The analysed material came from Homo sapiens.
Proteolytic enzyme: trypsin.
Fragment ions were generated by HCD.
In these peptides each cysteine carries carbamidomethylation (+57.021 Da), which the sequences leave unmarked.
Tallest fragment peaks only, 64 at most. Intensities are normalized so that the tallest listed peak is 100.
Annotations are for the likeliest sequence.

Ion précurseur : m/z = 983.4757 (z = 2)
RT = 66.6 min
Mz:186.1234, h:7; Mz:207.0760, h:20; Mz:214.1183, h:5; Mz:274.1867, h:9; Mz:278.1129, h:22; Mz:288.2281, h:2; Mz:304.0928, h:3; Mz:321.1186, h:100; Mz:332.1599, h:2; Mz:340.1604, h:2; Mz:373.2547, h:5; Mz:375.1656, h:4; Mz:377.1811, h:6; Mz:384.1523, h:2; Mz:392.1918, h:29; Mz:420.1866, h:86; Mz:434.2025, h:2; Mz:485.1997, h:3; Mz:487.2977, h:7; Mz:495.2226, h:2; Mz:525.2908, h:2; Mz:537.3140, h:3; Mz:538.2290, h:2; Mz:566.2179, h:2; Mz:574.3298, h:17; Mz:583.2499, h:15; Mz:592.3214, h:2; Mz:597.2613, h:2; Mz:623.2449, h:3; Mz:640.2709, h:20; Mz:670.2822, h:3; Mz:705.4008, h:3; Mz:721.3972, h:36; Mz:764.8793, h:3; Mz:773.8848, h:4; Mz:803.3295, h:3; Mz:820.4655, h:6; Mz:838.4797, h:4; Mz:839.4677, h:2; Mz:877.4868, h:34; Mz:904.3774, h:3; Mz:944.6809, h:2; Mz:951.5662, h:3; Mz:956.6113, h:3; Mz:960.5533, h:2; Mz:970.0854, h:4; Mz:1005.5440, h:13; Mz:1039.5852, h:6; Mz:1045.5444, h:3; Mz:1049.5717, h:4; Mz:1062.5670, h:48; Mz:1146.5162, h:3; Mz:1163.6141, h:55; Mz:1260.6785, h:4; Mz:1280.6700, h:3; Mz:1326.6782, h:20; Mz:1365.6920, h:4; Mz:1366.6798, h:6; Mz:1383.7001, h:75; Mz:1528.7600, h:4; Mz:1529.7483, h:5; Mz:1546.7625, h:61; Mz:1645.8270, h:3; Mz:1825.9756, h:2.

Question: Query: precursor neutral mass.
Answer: The calculation (m/z − 1.00728) × 2 returns 1964.937 Da.

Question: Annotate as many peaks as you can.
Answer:
274.19  y2 +VR
373.25  y3 +V
487.30  y4 +N
574.33  y5 +S
721.40  y6 +F
820.47  y7 +V
877.49  y8 +G
1005.54  y9 +Q
1062.57  y10 +G
1163.61  y11 +T
1326.68  y12 +Y
1383.70  y13 +G
1546.76  y14 +Y
773.88  y14^2+
1645.83  y15 +V
207.08  b1 +(+43.01)-Y
321.12  b2 +N
420.19  b3 +V
583.25  b4 +Y
640.27  b5 +G
803.33  b6 +Y
904.38  b7 +T
1045.54  y10-NH3
1365.69  y13-H2O
1366.68  y13-NH3
1528.76  y14-H2O
1529.75  y14-NH3
764.88  y14-H2O^2+
304.09  b2-NH3
566.22  b4-NH3
623.24  b5-NH3
392.19  a3
186.12  internal NV-CO
214.12  internal NV
377.18  internal NVY
384.15  internal YGY
434.20  internal NVYG
485.20  internal YGYT

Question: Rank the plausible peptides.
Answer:
  (+43.01)-YNVYGYTGQGVFSNVVR: 0.99

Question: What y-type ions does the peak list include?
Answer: y2, y3, y4, y5, y6, y7, y8, y9, y10, y11, y12, y13, y14 and y15.

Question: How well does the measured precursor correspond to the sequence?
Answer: Since the calculated m/z is 983.4763, the error works out to -0.6 ppm.

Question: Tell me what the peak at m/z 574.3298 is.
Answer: Assignment for m/z 574.3298: y5, i.e. the last 5 residues (SNVVR), charge 1+.